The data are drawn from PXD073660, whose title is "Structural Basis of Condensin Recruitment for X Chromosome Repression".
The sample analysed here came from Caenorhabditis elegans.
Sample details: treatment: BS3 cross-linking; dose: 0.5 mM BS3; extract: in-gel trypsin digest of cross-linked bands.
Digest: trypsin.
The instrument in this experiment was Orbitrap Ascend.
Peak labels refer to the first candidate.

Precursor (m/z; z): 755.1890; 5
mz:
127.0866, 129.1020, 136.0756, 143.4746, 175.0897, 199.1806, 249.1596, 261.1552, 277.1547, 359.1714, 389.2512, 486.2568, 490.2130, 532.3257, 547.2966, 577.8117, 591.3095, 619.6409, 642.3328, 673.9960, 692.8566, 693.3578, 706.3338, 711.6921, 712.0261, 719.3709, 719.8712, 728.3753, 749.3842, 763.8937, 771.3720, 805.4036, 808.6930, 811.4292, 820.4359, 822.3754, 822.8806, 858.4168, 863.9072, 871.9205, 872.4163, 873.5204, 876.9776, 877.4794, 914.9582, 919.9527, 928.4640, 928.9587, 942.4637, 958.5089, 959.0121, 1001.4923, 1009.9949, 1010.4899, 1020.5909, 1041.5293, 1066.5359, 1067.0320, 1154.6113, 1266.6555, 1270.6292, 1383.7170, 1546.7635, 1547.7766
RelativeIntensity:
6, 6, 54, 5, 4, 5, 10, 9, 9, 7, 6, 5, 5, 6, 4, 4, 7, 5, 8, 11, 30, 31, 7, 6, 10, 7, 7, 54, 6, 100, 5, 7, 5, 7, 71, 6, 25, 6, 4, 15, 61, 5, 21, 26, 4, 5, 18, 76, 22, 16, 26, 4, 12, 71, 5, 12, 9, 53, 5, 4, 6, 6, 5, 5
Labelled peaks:
ion	m/z
y2	261.1552
y3	389.2512
y5	591.3095
y6	706.3338
y7	805.4036
y8	942.4637
y9	1041.5293
y10	1154.6113
y10++	577.8117
y11++	642.3328
y12++	692.8566
y13++	728.3753
y14++	763.8937
y15++	820.4359
y15+++	547.2966
y16++	876.9776
y17++	958.5089
b15++	822.8806
b16++	872.4163
b17++	928.9587
b17+++	619.6409
b18++	1010.4899
b18+++	673.9960
b19++	1067.0320
b19+++	711.6921
b20+++	749.3842
y1-H2O	129.1020
y13-H2O++	719.3709
y15-H2O++	811.4292
b16-NH3++	863.9072
b17-H2O++	919.9527
b18-H2O++	1001.4923
a2	175.0897
internal IY-CO	249.1596
internal IY	277.1547
imm. Y	136.0756
y12++ iso1	693.3578
b19+++ iso1	712.0261
y13-H2O++ iso1	719.8712
y16++ iso1	877.4794
y17++ iso1	959.0121
Proposed sequence: AMN[Deamidated]GVTEKDRPSVEEVIYLLAATELVHVDSDKNK
Assignment confidence: 0.70
Other contenders: none of these, probability 0.30
Neutral mass: 3770.909 Da